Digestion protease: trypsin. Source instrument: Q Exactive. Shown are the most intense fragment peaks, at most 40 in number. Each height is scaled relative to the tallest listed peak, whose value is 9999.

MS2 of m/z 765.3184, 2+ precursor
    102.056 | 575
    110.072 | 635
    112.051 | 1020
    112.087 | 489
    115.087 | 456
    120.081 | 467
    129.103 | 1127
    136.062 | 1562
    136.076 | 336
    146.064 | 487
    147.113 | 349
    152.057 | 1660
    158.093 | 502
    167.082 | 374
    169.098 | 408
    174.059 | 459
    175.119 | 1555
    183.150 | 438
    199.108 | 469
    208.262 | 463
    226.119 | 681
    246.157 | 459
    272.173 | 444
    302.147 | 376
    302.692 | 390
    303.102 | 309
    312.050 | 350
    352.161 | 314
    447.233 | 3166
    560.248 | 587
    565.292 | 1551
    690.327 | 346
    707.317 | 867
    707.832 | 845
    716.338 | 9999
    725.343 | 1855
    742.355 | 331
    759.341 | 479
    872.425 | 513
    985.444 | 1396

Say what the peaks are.
y1 +R 175.12, y5 447.23, y7 +QD 690.33, b1 +[Acetyl]-M 174.06, b2 +E 303.10, b4 +TR 560.25, y1-NH3 158.09, y3-NH3 302.15, y8-H3PO4 759.34, y9-H3PO4 872.43, y11-H3PO4++ 565.29, b6-H3PO4 742.36, b8-H3PO4 985.44, a1 146.06, p-H3PO4++ 716.34, immonium E 102.06, immonium R-NH3 112.09

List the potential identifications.
[Acetyl]-METRIS[Phospho]QDGAGSR
Reliability: highly likely, 90%

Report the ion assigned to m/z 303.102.
m/z 303.102 is labelled b2, which refers to the first 2 residues (ME), charge 1+.